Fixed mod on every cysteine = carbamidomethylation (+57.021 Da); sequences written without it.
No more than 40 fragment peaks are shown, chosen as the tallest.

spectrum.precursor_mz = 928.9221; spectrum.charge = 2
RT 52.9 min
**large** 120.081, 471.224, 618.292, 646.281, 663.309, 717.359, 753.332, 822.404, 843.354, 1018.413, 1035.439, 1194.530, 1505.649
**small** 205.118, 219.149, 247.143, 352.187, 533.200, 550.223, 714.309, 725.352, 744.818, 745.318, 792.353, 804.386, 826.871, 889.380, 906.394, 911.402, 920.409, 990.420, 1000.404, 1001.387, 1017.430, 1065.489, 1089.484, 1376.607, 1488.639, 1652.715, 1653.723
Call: SSFNNIENEPPFEFVS
Posterior probability: 99%
Alternative assignments: none in contention
Modified residues: none
Molecular formula: C84H117N19O29
Calculated mass: 1855.8265 Da
Bond coverage: 9 of 15
Measured neutral mass: 1855.830 Da
Order not shown by the fragments: S1-N5, P11-F12, V15-S16
Marked peaks: imm. F = 120.081, y2 = 205.118, internal-FV-CO = 219.149, internal-FV = 247.143, y3 = 352.187, internal-EPPF = 471.224, b5-NH3 = 533.200, b5 = 550.223, internal-PPFEF = 618.292, b6-NH3 = 646.281, b6 = 663.309, internal-PPFEFV = 717.359, y6 = 725.352, b7 = 792.353, y7-H2O = 804.386, y7 = 822.404, b8 = 906.394, precursor-NH3²⁺ = 920.409, b9-H2O = 1017.430, b9-NH3 = 1018.413, b9 = 1035.439, y9 = 1065.489, y10 = 1194.530, b12 = 1376.607, b13-NH3 = 1488.639, b13 = 1505.649, b14 = 1652.715, b14 isotope = 1653.723

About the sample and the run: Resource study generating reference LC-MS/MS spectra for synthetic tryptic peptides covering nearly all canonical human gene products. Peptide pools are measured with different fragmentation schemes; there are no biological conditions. The sample: run type: standard. Peptide fragmentation: HCD. These are synthetic peptides, not a digest.